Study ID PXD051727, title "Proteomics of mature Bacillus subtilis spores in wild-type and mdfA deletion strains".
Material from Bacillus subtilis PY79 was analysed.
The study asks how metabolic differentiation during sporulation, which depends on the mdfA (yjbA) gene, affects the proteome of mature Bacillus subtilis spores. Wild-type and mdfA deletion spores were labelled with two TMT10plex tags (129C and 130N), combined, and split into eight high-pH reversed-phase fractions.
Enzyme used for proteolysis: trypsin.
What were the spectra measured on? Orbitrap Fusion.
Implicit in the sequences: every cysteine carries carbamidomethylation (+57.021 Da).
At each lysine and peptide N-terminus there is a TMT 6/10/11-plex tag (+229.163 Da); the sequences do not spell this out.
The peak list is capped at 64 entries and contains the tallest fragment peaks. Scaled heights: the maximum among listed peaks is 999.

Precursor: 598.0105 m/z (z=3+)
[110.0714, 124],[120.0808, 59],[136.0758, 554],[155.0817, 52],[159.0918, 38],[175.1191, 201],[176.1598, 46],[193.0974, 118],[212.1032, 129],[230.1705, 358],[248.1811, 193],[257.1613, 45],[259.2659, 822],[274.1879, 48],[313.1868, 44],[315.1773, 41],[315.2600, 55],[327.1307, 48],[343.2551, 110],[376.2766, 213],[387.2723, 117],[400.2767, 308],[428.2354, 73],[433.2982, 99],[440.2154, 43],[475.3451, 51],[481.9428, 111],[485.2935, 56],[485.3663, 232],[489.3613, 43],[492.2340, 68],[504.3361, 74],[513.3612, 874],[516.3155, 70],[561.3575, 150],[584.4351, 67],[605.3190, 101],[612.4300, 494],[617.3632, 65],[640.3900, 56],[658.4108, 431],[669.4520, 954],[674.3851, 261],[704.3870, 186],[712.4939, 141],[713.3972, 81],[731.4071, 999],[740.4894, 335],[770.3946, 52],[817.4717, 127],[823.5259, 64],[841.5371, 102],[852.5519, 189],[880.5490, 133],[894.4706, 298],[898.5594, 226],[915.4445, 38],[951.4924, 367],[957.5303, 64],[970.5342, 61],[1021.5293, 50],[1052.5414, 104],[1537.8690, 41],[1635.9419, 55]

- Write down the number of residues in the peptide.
  16 amino acid residues.

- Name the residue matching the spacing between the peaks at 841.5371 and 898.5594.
  A residue mass of 57.0215, that of glycine (G), matches the observed gap of 57.0223.

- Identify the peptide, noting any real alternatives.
  #1 IGIVGATGYGGTELVR: 99%

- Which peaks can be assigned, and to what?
  - 175.1191: y1
- 274.1879: y2
- 387.2723: y3
- 516.3155: y4
- 617.3632: y5
- 674.3851: y6
- 731.4071: y7
- 894.4706: y8
- 951.4924: y9
- 1052.5414: y10
- 343.2551: b1
- 400.2767: b2
- 513.3612: b3
- 612.4300: b4
- 669.4520: b5
- 740.4894: b6
- 841.5371: b7
- 898.5594: b8
- 257.1613: y2-NH3
- 713.3972: y7-H2O
- 823.5259: b7-H2O
- 880.5490: b8-H2O
- 315.2600: a1
- 485.3663: a3
- 584.4351: a4
- 712.4939: a6
- 136.0758: imm(Y)
- 230.1705: whole tag

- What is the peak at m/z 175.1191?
  You are looking at y1 at m/z 175.1191, which corresponds to the last residue (R), charge 1+.

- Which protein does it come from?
  N-acetyl-gamma-glutamyl-phosphate reductase (argC, P23715), residues 3 to 18.

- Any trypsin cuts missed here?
  The peptide contains none.

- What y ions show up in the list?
  y1, y2, y3, y4, y5, y6, y7, y8, y9 and y10.